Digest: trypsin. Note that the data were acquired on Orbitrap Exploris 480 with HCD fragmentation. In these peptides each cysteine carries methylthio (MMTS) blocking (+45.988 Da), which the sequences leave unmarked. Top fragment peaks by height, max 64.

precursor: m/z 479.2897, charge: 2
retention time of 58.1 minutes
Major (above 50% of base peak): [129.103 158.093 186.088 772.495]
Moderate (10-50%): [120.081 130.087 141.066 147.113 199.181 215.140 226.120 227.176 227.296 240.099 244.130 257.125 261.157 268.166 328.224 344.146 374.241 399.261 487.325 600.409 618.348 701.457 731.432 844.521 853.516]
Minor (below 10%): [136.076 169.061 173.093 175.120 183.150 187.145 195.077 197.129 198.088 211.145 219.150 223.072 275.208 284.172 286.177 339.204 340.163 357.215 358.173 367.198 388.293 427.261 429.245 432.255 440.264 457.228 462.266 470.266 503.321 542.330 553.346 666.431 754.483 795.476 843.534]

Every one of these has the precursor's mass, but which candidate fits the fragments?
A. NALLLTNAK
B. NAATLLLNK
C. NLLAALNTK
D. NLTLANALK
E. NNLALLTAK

B fits best. Matches among the b and y ions: 4 for A, 11 for B, 2 for C, 2 for D and 2 for E.

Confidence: 0.99
Ion assignments: y1 (147.113), y2 (261.157), y3 (374.241), y4 (487.325), y5 (600.409), y6 (701.457), y7 (772.495), y8 (843.534), b2 (186.088), b3 (257.125), b4 (358.173), y1-H2O (129.103), y1-NH3 (130.087), y2-NH3 (244.130), y3-NH3 (357.215), y7-H2O (754.483), b2-NH3 (169.061), b3-NH3 (240.099), b4-H2O (340.163), a2 (158.093), int(AT) (173.093), int(TL-CO) (187.145), int(TL-H2O) (197.129), int(LL-CO) (199.181), int(TL) (215.140), int(LL) (227.176), int(ATL-H2O) (268.166), int(ATL) (286.177), int(TLL) (328.224), int(ATLL) (399.261)